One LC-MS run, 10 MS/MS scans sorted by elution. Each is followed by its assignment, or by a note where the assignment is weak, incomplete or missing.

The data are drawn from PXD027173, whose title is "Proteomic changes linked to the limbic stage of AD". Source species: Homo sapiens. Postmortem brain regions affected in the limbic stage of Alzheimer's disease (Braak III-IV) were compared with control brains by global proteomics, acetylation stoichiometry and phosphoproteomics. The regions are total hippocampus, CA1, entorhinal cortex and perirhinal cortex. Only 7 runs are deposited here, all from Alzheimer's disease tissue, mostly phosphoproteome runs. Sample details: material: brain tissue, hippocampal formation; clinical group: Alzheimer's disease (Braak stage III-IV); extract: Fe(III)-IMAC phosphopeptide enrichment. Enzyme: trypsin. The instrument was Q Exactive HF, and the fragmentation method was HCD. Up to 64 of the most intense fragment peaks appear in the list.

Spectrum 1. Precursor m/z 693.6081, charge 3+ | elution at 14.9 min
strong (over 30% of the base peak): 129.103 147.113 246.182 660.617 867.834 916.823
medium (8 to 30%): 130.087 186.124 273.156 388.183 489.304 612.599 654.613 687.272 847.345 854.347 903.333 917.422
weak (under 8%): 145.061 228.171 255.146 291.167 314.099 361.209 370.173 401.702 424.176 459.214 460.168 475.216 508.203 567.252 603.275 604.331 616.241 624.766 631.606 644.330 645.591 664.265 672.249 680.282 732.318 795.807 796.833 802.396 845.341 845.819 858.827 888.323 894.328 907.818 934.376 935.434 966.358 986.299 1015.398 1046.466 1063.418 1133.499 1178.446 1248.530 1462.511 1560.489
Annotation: y1 147.113 | y2 246.182 | y3 361.209 | y4 489.304 | y5 604.331 | y8 1015.398 | y8++ 508.203 | y10++ 616.241 | y14++ 845.819 | y15++ 903.333 | y17+++ 664.265 | b2 145.061 | b3 273.156 | b4 388.183 | b5 475.216 | b6 603.275 | b7 732.318 | b8 847.345 | b8++ 424.176 | b9 934.376 | b10 1063.418 | b11 1178.446 | b16++ 916.823 | b17++ 966.358 | y1-H2O 129.103 | y1-NH3 130.087 | y2-H2O 228.171 | y7-H3PO4 802.396 | y7-H3PO4++ 401.702 | y8-H3PO4 917.422 | y8-H3PO4++ 459.214 | y9-H3PO4 1046.466 | y10-H3PO4 1133.499 | y10-H3PO4++ 567.252 | y11-H3PO4 1248.530 | y11-H3PO4++ 624.766 | y14-H3PO4++ 796.833 | y15-H3PO4++ 854.347 | y15-H2O++ 894.328 | b3-H2O 255.146 | b4-H2O 370.173 | b16-H3PO4++ 867.834 | b16-H2O++ 907.818 | p-H3PO4+++ 660.617 | p-H2O+++ 687.272 | GK internal 186.124 | N[+0.9840]SQE internal 460.168
Sequence: SGKN[+0.9840]SQEDSEDS[+79.9663]EDKDVK at M+1
Certainty: probable
Backbone bonds with an ion: 16 of 17; Observed mass: 2077.802 Da (M+1 peak)

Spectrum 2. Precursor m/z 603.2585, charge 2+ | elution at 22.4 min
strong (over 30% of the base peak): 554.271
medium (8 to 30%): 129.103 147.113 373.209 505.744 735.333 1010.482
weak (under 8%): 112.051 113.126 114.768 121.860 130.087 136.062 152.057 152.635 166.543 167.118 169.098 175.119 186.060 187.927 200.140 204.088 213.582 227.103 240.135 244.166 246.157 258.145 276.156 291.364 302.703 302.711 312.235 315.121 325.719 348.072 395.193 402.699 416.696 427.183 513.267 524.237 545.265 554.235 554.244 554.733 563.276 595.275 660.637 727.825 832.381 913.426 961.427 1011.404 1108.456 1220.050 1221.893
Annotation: y1 147.113 | y2 276.156 | y3 373.209 | y9 1011.404 | y10 1108.456 | y10++ 554.733 | b4 395.193 | b5 524.237 | b6 595.275 | y1-H2O 129.103 | y1-NH3 130.087 | y2-H2O 258.145 | y5-H3PO4 513.267 | y9-H3PO4 913.426 | y10-H3PO4 1010.482 | y10-H3PO4++ 505.744 | b8-H3PO4 735.333 | b9-H3PO4 832.381 | b10-H3PO4 961.427 | a2 167.118 | p-H3PO4++ 554.271 | PA internal 169.098 | PE internal 227.103 | PAEE internal 427.183
Sequence: PPAEEAAS[+79.9663]PEK
Certainty: confident
Backbone bonds with an ion: 8 of 10; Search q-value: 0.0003; Observed mass: 1204.502 Da

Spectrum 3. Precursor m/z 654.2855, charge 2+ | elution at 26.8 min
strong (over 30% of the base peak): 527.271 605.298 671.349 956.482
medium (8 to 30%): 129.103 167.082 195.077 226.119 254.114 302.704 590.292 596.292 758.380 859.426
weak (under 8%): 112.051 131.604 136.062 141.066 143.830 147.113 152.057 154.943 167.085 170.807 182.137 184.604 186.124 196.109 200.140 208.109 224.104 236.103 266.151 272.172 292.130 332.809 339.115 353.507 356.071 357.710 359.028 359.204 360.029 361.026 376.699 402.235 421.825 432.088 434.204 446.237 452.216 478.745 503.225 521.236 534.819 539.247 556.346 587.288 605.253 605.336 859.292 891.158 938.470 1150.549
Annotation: y2 272.172 | y3 359.204 | y4 446.237 | y6 671.349 | y7 758.380 | y8 859.426 | y9 956.482 | y9++ 478.745 | y10++ 527.271 | y9-H2O 938.470 | b3-H3PO4 254.114 | b5-H3PO4 452.216 | b6-H3PO4 539.247 | p-H3PO4++ 605.298 | PQ internal 226.119
Sequence: SS[+79.9663]PPTSPQSSPR
Certainty: likely
Competing matches: S[+79.9663]SPPTSPQSSPR (unlikely)
Observed mass: 1306.556 Da

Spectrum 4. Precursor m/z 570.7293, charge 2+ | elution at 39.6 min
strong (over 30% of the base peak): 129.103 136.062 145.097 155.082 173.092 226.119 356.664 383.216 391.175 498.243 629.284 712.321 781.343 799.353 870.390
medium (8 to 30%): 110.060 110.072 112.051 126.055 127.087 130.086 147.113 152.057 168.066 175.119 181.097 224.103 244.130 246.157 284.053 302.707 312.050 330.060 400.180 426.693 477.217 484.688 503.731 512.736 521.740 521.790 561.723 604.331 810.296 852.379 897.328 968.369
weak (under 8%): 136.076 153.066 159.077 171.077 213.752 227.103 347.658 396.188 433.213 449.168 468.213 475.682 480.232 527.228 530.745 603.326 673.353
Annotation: y1 175.119 | y2 246.157 | y3 383.216 | y4 498.243 | y5 629.284 | y6 810.296 | y7 897.328 | y7++ 449.168 | y8 968.369 | y8++ 484.688 | b2 173.092 | b3 244.130 | y4-H2O 480.232 | y6-H3PO4 712.321 | y6-H3PO4++ 356.664 | y7-H3PO4 799.353 | y7-H3PO4++ 400.180 | y8-H3PO4 870.390 | y8-H2O++ 475.682 | b2-H2O 155.082 | b3-H2O 226.119 | a2 145.097 | p-H3PO4++ 521.740 | p-H2O++ 561.723 | AS internal 159.077 | Imm-H 110.072
Sequence: ATAST[+79.9663]MDHAR
Certainty: confident
Backbone bonds with an ion: 8 of 9; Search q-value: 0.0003; Observed mass: 1139.444 Da

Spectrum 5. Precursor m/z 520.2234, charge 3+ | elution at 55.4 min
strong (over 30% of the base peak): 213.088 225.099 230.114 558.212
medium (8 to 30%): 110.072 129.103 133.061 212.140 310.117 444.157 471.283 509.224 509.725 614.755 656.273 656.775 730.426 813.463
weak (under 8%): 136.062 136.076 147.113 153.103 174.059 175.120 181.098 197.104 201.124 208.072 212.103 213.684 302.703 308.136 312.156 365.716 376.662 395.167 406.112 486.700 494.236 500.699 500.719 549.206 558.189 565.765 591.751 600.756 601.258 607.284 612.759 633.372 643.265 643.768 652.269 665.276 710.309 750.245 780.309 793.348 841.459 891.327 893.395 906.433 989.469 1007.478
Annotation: y1 133.061 | y2 230.114 | b2 225.099 | b3 406.112 | b7 750.245 | b8++ 444.157 | b9++ 500.699 | b10++ 558.212 | b11++ 614.755 | b12++ 665.276 | y2-H2O 212.103 | y2-NH3 213.088 | b3-H3PO4 308.136 | b4-H3PO4 395.167 | b7-H3PO4 652.269 | b10-H3PO4++ 509.224 | b10-H2O++ 549.206 | b11-H3PO4++ 565.765 | b12-H2O++ 656.273 | a2 197.104 | Imm-H 110.072 | b10-H3PO4++ 13C 509.725 | b12-H2O++ 13C 656.775
Sequence: SHT[+79.9663]SEGAHLDITPN
Certainty: likely
Competing matches: SHTS[+79.9663]EGAHLDITPN (unlikely)
Observed mass: 1557.648 Da

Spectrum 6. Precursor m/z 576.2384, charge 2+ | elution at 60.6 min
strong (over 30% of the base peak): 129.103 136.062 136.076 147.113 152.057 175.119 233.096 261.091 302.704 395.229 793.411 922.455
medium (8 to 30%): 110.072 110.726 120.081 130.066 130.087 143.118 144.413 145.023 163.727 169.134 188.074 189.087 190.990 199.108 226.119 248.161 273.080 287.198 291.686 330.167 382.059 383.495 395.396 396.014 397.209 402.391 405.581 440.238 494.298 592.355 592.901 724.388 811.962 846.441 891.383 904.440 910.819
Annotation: y1 147.113 | y2 248.161 | y3 395.229 | y4 494.298 | y6 724.388 | y7 891.383 | b2 261.091 | y1-H2O 129.103 | y1-NH3 130.087 | y7-H3PO4 793.411 | y7-H3PO4++ 397.209 | y8-H3PO4 922.455 | a2 233.096 | TEV internal 330.167 | Imm-F 120.081
Sequence: MES[+79.9663]TEVFTK
Certainty: probable
Backbone bonds with an ion: 6 of 8; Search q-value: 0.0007; Observed mass: 1150.462 Da

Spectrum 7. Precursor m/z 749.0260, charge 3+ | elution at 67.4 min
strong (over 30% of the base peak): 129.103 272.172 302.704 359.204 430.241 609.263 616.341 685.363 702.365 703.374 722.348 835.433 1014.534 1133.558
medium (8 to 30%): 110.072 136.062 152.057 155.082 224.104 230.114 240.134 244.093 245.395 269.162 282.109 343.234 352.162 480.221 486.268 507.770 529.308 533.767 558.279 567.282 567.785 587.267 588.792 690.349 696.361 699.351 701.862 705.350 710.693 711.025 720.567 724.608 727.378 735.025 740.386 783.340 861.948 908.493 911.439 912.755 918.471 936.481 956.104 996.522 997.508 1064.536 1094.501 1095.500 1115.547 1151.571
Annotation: y2 272.172 | y3 359.204 | y4 430.241 | y5 529.308 | y6 616.341 | y7 703.374 | b3 352.162 | b5 480.221 | b6 609.263 | b7 722.348 | b8 835.433 | b9 936.481 | b10 1064.536 | y7-H2O 685.363 | y10-NH3 996.522 | b11-H3PO4 1133.558 | b11-H3PO4++ 567.282 | PG internal 155.082 | TQ internal 230.114 | Imm-H 110.072 | b11-H3PO4++ 13C 567.785
Sequence: VDHGAEIITQS[+79.9663]PGRSSVASPR at M+1
Certainty: possible
Competing matches: VDHGAEIITQ[+0.9840]S[+79.9663]PGRSSVASPR (unlikely); VDHGAEIITQSPGRS[+79.9663]SVASPR at M+1 (unlikely)
Observed mass: 2244.056 Da (M+1 peak)

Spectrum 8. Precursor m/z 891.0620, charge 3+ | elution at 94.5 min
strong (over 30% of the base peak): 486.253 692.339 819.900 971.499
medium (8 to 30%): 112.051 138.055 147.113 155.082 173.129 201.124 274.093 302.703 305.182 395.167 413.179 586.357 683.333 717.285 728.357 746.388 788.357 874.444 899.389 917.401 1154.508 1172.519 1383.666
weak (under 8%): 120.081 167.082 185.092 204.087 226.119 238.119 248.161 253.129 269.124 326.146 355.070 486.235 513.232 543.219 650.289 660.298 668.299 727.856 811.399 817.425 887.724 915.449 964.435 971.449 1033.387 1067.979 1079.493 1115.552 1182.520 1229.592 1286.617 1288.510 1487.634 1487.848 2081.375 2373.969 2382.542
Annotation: y1 147.113 | y2 248.161 | y3 305.182 | y6 586.357 | y7 746.388 | y8 817.425 | y9 874.444 | y10 971.499 | y10++ 486.253 | y12 1115.552 | y14 1229.592 | y15 1286.617 | y16 1383.666 | y16++ 692.339 | y17++ 727.856 | y19++ 819.900 | b2 201.124 | b10 1033.387 | b13 1288.510 | y16-H2O++ 683.333 | a2 173.129 | PG internal 155.082 | PS-H2O internal 167.082 | PS internal 185.092 | APG internal 226.119 | PGGG internal 269.124 | PGGGG internal 326.146 | PGGGGS internal 413.179 | Imm-F 120.081
Sequence: SISS[+79.9663]SSFGAEPSAPGGGGSPGAC[+57.0215]PALGTK
Certainty: unlikely
Competing matches: SIS[+79.9663]SSSFGAEPSAPGGGGSPGAC[+57.0215]PALGTK (unlikely); SISSS[+79.9663]SFGAEPSAPGGGGSPGAC[+57.0215]PALGTK (unlikely); SISSSS[+79.9663]FGAEPSAPGGGGSPGAC[+57.0215]PALGTK (unlikely)
Observed mass: 2670.164 Da

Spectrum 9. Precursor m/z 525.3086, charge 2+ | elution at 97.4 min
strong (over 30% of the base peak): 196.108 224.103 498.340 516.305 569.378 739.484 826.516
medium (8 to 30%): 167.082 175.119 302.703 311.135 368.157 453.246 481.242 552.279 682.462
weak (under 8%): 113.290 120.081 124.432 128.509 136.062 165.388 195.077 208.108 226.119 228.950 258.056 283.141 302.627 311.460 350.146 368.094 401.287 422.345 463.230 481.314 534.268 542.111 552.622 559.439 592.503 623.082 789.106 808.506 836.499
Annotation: y1 175.119 | y3 401.287 | y4 498.340 | y5 569.378 | y6 682.462 | y7 739.484 | y8 826.516 | b3 224.103 | b4 311.135 | b5 368.157 | b6 481.242 | b7 552.279 | y4-NH3 481.314 | y8-H2O 808.506 | b5-H2O 350.146 | b6-H2O 463.230 | b7-H2O 534.268 | a3 196.108 | a4 283.141 | a6 453.246 | p-H2O++ 516.305 | S[-18.0106]P internal 167.082
Sequence: GS[-18.0106]PSGLAPILR
Certainty: probable
Backbone bonds with an ion: 7 of 10; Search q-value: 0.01; Observed mass: 1048.603 Da

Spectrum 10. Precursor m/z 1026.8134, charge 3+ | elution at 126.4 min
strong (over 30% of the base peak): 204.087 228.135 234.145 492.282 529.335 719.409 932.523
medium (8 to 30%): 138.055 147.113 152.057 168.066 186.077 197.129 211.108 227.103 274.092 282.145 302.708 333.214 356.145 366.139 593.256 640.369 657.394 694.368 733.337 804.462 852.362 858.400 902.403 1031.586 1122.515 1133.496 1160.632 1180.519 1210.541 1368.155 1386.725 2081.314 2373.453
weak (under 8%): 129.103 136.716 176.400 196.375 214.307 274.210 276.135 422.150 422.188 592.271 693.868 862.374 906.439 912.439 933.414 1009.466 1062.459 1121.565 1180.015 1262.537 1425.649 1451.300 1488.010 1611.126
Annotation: y1 147.113 | y2 234.145 | y3 333.214 | y5 529.335 | y6 657.394 | y7 804.462 | y8 932.523 | y9 1031.586 | y10 1160.632 | y12 1386.725 | y12++ 693.868 | y21++ 1180.015 | y26++ 1425.649 | b2 228.135 | b7 719.409 | b11 1121.565 | y1-H2O 129.103 | y6-NH3 640.369 | b2-NH3 211.108 | PV internal 197.129 | PE internal 227.103 | QF internal 276.135 | PPS internal 282.145 | PEE internal 356.145 | PPSPL internal 492.282 | y12++ 13C 694.368 | y21++ 13C 1180.519
Sequence: VQPPSPLPSSMDSNSS[+79.9663]PEEVQFQPVVSK at M+1
Certainty: possible
Competing matches: VQPPSPLPSSMDSNS[+79.9663]SPEEVQFQPVVSK at M+1 (unlikely); VQPPSPLPSSMDS[+79.9663]NSSPEEVQFQPVVSK at M+1 (unlikely)
Observed mass: 3077.418 Da (M+1 peak)